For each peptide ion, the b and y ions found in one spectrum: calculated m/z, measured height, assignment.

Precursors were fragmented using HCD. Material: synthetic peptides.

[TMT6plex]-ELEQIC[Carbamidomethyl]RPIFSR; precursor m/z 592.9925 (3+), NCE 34
(175.119, 550) y1
(262.151, 70) y2
(310.182, 90) y5^2+
(359.213, 190) b1
(388.232, 40) y6^2+
(409.219, 120) y3
(468.248, 40) y7^2+
(472.297, 220) b2
(522.303, 60) y4
(524.790, 30) y8^2+
(579.811, 460) b7^2+
(588.819, 550) y9^2+
(601.339, 640) b3
(619.356, 1000) y5
(628.337, 30) b8^2+
(653.340, 50) y10^2+
(684.879, 240) b9^2+
(709.882, 240) y11^2+
(729.398, 530) b4
(758.413, 380) b10^2+
(801.929, 390) b11^2+
(842.482, 220) b5
(1002.513, 30) b6

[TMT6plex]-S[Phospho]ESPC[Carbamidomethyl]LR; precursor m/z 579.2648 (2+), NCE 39
(175.119, 1000) y1
(273.147, 20) y4^2+
(288.203, 150) y2
(397.169, 220) b1
(448.234, 40) y3
(526.211, 50) b2
(545.286, 630) y4
(613.243, 200) b3
(632.318, 540) y5
(761.361, 190) y6
(870.327, 90) b5
(983.411, 20) b6

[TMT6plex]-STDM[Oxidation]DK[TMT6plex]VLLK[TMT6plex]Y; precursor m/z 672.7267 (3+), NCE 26
(533.277, 308) b3
(539.339, 77) y2
(611.420, 1000) y6^2+
(626.336, 154) b7^2+
(652.423, 154) y3
(682.878, 154) b8^2+
(739.420, 77) b9^2+
(742.452, 461) y8^2+
(795.339, 385) b5

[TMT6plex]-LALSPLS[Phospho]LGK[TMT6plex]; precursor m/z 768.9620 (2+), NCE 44
(343.254, 750) b1
(376.276, 270) y1
(414.291, 1000) b2
(433.297, 300) y2
(527.375, 500) b3
(546.381, 130) y3
(614.407, 420) b4
(711.460, 20) b5
(824.544, 40) b6

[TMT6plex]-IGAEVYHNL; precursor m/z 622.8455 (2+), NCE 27
(246.145, 110) y2
(343.254, 50) b1
(383.204, 310) y3
(471.313, 10) b3
(500.277, 800) b7^2+
(546.267, 80) y4
(557.298, 1000) b8^2+
(600.355, 210) b4
(645.336, 30) y5
(699.424, 270) b5
(862.487, 530) b6
(902.437, 20) y8
(999.546, 70) b7

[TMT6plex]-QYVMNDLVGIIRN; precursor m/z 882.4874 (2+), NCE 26
(358.229, 469) b1
(402.246, 99) y3
(521.292, 296) b2
(572.352, 198) y5
(620.361, 284) b3
(751.401, 136) b4
(784.504, 1000) y7
(816.461, 679) b12^2+
(980.471, 704) b6
(1013.574, 62) y9
(1093.555, 99) b7
(1144.614, 136) y10
(1192.623, 111) b8
(1243.683, 136) y11
(1362.729, 74) b10
(1406.746, 136) y12

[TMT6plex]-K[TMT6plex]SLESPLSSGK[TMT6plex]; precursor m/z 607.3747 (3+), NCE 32
(294.218, 62) b1^2+
(337.734, 92) b2^2+
(376.276, 77) y1
(394.276, 200) b3^2+
(409.253, 308) y6^2+
(433.297, 261) y2
(452.769, 108) y7^2+
(458.797, 908) b4^2+
(502.313, 1000) b5^2+
(520.329, 523) y3
(550.839, 154) b6^2+
(587.428, 31) b1
(650.897, 385) b8^2+
(674.460, 15) b2
(694.414, 138) b9^2+
(720.445, 246) y5
(722.924, 46) b10^2+
(787.544, 31) b3
(817.498, 523) y6
(904.530, 323) y7
(916.587, 200) b4
(1003.619, 246) b5
(1033.573, 92) y8
(1146.657, 31) y9
(1213.756, 31) b7
(1233.689, 46) y10